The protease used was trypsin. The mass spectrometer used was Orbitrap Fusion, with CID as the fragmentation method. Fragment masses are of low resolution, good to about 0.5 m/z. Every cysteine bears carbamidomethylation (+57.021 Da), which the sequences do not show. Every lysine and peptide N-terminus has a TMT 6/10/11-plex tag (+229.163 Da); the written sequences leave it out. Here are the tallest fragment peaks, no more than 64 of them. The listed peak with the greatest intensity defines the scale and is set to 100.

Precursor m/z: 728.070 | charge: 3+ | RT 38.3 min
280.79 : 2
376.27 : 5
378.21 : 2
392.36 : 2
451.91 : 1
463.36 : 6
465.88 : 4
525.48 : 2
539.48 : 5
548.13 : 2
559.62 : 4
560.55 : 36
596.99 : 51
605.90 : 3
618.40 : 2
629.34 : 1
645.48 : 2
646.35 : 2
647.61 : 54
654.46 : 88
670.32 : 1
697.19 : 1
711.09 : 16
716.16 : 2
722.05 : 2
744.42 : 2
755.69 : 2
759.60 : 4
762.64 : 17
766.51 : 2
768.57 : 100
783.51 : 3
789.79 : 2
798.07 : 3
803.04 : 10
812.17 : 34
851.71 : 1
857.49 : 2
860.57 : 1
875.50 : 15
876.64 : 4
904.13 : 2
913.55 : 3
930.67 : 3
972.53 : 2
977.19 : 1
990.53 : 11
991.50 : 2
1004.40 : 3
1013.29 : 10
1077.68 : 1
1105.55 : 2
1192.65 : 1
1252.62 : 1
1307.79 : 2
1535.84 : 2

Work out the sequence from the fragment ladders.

A neutral mass of 2181.188 Da follows from the precursor at m/z 728.070 with charge 3+.

From a start of water plus a proton (19.018), the y ions read from the C-terminal end:
y1 376.27: +357.25 = K(+229.16)
y2 463.36: +87.09 = S
y3 560.55: +97.19 = P
y4 647.61: +87.06 = S
y5 762.64: +115.03 = D
y6 875.50: +112.86 = L/I
y7 990.53: +115.03 = D
y8 1105.55: +115.02 = D
Last y ion to MH+: 1076.65 = residues left unassigned

b series, read from the N-terminus, starting from a proton (1.007):
b 783.51: +782.50 = residues left unassigned
b 930.67: +147.16 = F
b 1077.68: +147.01 = F
b 1307.79: +230.11 = a gap that could be D + D, or E + T, or M + V
b 1535.84: +228.05 = a gap that could be D + L/I, or E + V, or M + P, or N + N

Partial sequence: <gap 782.50>FFDDLDSPSK. Each L may be isoleucine.

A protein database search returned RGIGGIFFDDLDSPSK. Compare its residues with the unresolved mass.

782.50 = (tmt)-RGIGGI (calculated 782.497)
The whole peptide comes to 2181.184 Da, against 2181.188 measured.

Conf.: 99%
Peak identities: y1 376.27; y2 463.36; y3 560.55; y3++ 280.79; y4 647.61; y5 762.64; y6 875.50; y7 990.53; y8 1105.55; b6 783.51; b7 930.67; b7++ 465.88; b8 1077.68; b9++ 596.99; b10 1307.79; b10++ 654.46; b11++ 711.09; b12 1535.84; b12++ 768.57; b13++ 812.17; y5-H2O 744.42; b6-NH3 766.51; b7-NH3 913.55; b12-H2O++ 759.60; b13-H2O++ 803.04; y6 isotope 876.64; y7 isotope 991.50